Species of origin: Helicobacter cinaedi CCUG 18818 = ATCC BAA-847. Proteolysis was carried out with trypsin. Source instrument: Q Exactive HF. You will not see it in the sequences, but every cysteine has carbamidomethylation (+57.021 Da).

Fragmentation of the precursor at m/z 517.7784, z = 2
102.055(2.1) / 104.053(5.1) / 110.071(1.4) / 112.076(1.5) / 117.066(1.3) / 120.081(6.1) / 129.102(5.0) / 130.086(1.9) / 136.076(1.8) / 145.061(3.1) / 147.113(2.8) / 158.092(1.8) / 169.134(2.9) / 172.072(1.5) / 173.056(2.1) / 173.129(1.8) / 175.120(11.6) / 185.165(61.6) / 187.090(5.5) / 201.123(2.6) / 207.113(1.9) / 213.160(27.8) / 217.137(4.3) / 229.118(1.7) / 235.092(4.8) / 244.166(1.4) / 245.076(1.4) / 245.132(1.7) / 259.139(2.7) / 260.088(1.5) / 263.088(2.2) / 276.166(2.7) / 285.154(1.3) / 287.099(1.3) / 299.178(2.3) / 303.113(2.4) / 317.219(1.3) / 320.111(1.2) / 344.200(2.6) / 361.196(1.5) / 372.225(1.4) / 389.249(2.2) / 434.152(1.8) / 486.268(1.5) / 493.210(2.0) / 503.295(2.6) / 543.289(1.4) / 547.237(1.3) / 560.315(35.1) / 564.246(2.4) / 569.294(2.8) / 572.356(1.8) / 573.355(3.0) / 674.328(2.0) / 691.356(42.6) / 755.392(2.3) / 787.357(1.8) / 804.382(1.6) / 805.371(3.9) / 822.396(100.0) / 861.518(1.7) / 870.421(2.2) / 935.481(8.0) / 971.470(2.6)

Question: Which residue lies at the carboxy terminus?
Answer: That is arginine (R).

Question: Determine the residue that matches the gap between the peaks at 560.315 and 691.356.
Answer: A difference of 131.041 is observed; it matches methionine (M), residue mass 131.040.

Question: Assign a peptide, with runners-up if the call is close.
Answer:
1. VIMMGNLTR: very strong, 99%

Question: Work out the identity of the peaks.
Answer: y7 822.396, a2 185.165, y6 691.356, y5 560.315, b2 213.160, y1 175.120, y8 935.481, M immonium 104.053, int MM-CO 235.092, int IM-CO 217.137, y7-NH3 805.371, y2-NH3 259.139, y2 276.166, b3 344.200, y4 503.295, int MGN 303.113, int MM 263.088, y3 389.249, y6-NH3 674.328, int MMGN 434.152, y1-NH3 158.092, int IM 245.132, y7-H2O 804.382, y4-NH3 486.268, int GN 172.072, y5-NH3 543.289, y3-NH3 372.225, int GNL 285.154, int MMG 320.111